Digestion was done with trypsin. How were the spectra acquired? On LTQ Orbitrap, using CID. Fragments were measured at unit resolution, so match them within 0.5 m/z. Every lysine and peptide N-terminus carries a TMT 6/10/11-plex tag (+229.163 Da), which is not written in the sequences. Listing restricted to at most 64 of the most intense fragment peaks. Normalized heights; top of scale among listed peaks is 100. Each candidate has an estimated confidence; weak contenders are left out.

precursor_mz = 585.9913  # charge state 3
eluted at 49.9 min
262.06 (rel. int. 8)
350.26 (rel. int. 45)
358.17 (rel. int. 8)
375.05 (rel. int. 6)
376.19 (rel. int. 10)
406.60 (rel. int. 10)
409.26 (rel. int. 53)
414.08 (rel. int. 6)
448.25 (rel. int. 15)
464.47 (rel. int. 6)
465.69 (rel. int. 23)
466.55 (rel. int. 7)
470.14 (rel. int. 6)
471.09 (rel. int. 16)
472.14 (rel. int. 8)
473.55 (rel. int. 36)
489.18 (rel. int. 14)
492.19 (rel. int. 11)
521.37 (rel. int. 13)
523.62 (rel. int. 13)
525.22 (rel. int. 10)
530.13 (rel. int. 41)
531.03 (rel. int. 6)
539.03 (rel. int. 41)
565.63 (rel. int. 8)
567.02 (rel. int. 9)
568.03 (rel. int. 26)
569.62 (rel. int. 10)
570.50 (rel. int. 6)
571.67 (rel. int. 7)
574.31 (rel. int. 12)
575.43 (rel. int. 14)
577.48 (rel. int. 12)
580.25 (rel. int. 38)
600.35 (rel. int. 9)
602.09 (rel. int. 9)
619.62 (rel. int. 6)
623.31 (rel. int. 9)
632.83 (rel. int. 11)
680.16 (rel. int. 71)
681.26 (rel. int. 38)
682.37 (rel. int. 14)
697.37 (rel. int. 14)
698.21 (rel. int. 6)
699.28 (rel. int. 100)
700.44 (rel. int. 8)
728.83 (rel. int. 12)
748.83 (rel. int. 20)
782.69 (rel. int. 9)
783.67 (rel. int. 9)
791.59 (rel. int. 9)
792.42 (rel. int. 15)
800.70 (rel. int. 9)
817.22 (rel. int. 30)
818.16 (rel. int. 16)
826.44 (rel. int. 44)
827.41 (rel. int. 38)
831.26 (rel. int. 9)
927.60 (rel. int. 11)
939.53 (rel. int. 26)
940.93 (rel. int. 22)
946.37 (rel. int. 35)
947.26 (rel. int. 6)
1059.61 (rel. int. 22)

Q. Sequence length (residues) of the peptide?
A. Its length is 13 residues.

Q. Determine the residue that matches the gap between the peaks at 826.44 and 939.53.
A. The spacing of 113.09 matches leucine or isoleucine (L/I), whose residue mass is 113.08.

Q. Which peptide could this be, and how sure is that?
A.
1. QILIELHGMTSER (confidence 0.99)

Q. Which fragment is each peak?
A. b1 = 358.17, y7++ = 409.26, y8++ = 465.69, b6++ = 470.14, b2 = 471.09, y4 = 492.19, y9++ = 530.13, b7++ = 539.03, prec-H2O+++ = 580.25, y5 = 623.31, b9++ = 632.83, y6 = 680.16, y6 13C = 681.26, b4 = 697.37, b4 13C = 698.21, b12++ = 791.59, y7 = 817.22, y7 13C = 818.16, b5 = 826.44, b6 = 939.53